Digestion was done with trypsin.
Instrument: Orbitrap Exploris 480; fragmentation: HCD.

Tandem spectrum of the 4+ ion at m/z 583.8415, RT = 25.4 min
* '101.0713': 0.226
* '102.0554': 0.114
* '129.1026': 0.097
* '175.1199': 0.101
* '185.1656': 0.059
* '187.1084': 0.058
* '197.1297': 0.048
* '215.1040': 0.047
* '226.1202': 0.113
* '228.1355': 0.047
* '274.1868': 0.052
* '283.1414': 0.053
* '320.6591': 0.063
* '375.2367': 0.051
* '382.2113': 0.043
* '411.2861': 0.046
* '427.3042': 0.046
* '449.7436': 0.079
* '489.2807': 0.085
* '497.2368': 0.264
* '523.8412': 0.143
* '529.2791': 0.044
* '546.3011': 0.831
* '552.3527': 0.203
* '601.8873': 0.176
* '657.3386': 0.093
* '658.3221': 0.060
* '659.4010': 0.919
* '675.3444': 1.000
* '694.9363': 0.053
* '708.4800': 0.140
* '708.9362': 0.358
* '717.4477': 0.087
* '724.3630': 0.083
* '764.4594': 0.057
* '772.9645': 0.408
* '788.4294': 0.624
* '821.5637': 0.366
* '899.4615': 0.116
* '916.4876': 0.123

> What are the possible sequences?
IGKKPIALPQGVDVQIEGNTVR [confident, 99%]

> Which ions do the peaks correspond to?
675.3444	y6
659.4010	b13^2
546.3011	y5
788.4294	y7
772.9645	b15^2
821.5637	b8
708.9362	b14^2
497.2368	int(PQGVD)
101.0713	immonium Q
552.3527	b11^2
601.8873	b12^2
523.8412	b10^2
708.4800	b7
916.4876	y8
899.4615	y8-NH3
102.0554	immonium E
226.1202	int(PQ)
175.1199	y1
657.3386	y6-H2O
489.2807	y4
449.7436	y8-H2O^2
658.3221	y6-NH3
187.1084	int(VD-CO)
283.1414	int(PQG)
274.1868	y2
375.2367	y3
228.1355	int(VQ)
215.1040	int(VD)
411.2861	b8^2
427.3042	b4
529.2791	y5-NH3
382.2113	int(PQGV)